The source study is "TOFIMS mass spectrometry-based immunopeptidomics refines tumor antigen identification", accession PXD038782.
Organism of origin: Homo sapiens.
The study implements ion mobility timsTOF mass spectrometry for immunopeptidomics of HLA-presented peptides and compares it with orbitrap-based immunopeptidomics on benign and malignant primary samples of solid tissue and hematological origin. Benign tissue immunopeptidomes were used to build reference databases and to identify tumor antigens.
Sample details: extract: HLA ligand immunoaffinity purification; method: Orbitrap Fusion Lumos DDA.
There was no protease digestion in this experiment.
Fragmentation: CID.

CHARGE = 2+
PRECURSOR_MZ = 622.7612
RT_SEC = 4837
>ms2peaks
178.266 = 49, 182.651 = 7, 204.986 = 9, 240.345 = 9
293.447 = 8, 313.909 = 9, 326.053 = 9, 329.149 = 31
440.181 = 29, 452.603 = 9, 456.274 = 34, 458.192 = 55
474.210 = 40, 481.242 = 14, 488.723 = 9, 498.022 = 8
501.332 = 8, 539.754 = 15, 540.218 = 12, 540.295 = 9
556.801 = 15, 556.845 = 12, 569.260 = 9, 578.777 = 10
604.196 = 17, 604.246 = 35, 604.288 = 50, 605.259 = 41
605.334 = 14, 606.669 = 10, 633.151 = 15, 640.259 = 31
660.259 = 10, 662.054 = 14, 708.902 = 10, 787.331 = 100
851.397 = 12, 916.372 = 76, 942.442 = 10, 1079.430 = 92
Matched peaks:
329.149: y2+
440.181: y3-H2O+
458.192: y3+
605.259: y4+
640.259: b5+
787.331: b6+
916.372: b7+
1079.430: b8+
Call: PYSEYFEYF
ID confidence: 99%
Next best: none
Mods: none
Elemental formula: C63H73N9O18
Calculated monoisotopic mass: 1243.5074 Da
Explained intensity: 48%
Bonds covered: 4 of 8
Source protein: Histone deacetylase 3 (HDAC3, O15379)
Protein positions: 324-332
Taxon: Homo sapiens
Observed mass: 1243.508 Da
Residues the ladder does not order: P1-Y5